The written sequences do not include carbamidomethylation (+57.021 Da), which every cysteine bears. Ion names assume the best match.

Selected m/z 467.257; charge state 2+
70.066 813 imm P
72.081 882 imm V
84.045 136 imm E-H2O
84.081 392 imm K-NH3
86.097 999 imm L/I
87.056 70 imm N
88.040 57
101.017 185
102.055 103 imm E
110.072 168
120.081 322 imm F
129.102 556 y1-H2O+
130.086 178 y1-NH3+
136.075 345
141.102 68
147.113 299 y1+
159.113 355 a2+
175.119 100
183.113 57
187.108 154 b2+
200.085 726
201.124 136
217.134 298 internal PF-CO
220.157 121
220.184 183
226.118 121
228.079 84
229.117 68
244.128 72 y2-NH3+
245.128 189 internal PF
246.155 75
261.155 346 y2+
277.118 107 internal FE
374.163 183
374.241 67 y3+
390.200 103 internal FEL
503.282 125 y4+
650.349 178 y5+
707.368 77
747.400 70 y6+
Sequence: VSPFELNK - 99%
Mods: none | Calculated mass: 932.4967 Da | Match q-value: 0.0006 | Protein: Alkaline phosphatase, putative (PF3D7_0912400, Q8I328) | Taxon: Plasmodium falciparum | Observed mass: 932.499 Da

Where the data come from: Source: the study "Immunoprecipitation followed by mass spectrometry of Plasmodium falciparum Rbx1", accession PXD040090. Organism: Plasmodium falciparum 3D7. Interaction partners of the Plasmodium falciparum RING-box protein Rbx1 were identified by Myc-Trap immunoprecipitation from parasites episomally expressing myc-tagged PfRbx1. Wild type D10 parasites processed the same way served as the control, with three experiments each. Recorded for this sample: genotype: episomal PfRbx1-myc expression; treatment: Myc-Trap immunoprecipitation; extract: anti-Myc immunoprecipitate eluate. For digestion, trypsin was used. Instrument: Q Exactive HF, HCD.